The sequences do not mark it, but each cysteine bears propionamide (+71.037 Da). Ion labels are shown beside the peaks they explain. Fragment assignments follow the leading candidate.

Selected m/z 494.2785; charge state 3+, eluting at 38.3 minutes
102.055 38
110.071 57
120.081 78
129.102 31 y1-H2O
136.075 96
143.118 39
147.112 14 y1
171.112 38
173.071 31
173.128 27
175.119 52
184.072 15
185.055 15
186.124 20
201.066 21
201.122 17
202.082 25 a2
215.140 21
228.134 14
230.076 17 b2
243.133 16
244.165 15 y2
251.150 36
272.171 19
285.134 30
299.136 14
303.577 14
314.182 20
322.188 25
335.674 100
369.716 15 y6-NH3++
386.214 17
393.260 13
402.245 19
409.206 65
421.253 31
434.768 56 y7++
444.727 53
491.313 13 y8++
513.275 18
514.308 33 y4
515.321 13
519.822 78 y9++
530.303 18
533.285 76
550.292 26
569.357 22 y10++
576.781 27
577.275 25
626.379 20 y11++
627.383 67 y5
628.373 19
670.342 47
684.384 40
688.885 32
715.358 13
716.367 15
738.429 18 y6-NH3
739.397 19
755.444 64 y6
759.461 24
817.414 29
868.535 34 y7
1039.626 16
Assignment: (fo)-NSNVGLIQLNRPK
Probability: 0.75
Alternatives: NS(fo)NVGLIQLNRPK [0.15]
Positional isomers that this scan does not fully resolve.
Precursor neutral mass: 1479.814 Da

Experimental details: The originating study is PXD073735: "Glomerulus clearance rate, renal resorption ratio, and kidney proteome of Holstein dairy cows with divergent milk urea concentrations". The origin of the sample is Bos taurus. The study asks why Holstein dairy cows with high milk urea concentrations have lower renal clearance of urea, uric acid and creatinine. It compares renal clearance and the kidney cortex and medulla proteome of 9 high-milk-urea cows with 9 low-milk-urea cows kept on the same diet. The sample: strain: German Holstein; material: kidney cortex and medulla; medium: total mixed ration, 15% crude protein. Protease used: trypsin. Spectrometer: Q Exactive HF.